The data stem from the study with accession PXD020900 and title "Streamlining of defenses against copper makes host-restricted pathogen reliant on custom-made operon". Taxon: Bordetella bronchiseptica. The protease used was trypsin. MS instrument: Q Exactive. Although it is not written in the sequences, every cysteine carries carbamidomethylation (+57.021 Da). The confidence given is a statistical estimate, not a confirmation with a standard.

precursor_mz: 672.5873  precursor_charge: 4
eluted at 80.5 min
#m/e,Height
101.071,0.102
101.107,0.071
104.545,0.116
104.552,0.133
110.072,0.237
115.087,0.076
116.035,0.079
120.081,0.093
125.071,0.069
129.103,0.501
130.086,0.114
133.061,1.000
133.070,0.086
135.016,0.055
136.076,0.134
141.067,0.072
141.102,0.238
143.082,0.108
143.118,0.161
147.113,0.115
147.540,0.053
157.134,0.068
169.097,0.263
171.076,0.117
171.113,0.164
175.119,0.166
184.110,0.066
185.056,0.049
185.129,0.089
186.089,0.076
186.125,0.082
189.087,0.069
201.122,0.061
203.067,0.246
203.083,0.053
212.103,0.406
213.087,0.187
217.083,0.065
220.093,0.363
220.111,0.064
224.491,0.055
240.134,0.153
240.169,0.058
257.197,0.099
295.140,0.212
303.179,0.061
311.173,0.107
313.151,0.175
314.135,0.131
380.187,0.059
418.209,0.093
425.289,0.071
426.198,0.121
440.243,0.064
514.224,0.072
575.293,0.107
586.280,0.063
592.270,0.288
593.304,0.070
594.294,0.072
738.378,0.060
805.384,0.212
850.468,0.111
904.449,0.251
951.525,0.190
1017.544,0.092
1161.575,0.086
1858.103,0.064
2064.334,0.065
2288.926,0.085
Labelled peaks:
- 101.107: a1
- 110.072: H immonium
- 116.035: y1-NH3
- 129.103: b2(2+)
- 133.061: y1
- 203.067: y2-NH3
- 220.093: y2
- 240.134: internal-APA
- 240.169: b2-NH3
- 257.197: b2
- 295.140: internal-TPN-H2O
- 311.173: internal-APAA
- 313.151: internal-TPN
- 314.135: internal-DTP
- 425.289: b4
- 426.198: internal-PAAAD
- 514.224: y5-H2O
- 593.304: internal-PGTVHT
- 951.525: b10
Top hit: KKPAPAAADTPDTPGTVHTPTTPNTSN
Probability: 60%
Other contenders: something unlisted (prob. 40%)
Neutral mass: 2686.320 Da